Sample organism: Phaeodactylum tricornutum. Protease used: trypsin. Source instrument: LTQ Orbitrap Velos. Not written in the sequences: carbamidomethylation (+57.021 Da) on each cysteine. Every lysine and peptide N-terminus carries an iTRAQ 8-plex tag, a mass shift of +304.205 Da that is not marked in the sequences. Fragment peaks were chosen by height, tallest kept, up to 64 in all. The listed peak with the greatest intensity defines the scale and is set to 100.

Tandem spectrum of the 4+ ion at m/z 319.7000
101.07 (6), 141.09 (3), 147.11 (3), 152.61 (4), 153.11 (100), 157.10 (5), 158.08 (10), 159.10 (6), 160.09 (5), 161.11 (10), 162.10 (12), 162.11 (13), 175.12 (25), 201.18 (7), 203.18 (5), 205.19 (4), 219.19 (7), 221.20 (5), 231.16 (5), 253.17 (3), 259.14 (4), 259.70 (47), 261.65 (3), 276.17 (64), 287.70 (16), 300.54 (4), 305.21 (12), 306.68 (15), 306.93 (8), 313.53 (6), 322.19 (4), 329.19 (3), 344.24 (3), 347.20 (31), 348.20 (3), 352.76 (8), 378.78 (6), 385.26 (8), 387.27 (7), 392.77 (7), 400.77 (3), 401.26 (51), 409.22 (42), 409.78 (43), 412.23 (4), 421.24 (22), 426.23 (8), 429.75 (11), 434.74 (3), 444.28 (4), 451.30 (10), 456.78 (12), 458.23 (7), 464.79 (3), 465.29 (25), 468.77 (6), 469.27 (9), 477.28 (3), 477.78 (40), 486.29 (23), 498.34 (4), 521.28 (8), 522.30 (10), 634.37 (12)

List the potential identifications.
- LRLNQATR 0.99

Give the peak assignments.
175.12 y1 +R, 276.17 y2 +T, 347.20 y3 +A, 429.75 y7(2+), 287.70 b2(2+) +LR, 344.24 b3(2+) +L, 401.26 b4(2+) +N, 465.29 b5(2+) +Q, 259.14 y2-NH3, 329.19 y3-H2O, 458.23 y4-NH3, 421.24 y7-NH3(2+), 456.78 b5-NH3(2+), 101.07 immonium Q

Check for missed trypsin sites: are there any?
1, on the C-terminal side of R2.

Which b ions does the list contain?
b2, b3, b4 and b5.

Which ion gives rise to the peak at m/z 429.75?
It is y7(2+) at m/z 429.75: the last 7 residues (RLNQATR), charge 2+.

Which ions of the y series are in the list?
y1, y2, y3 and y7.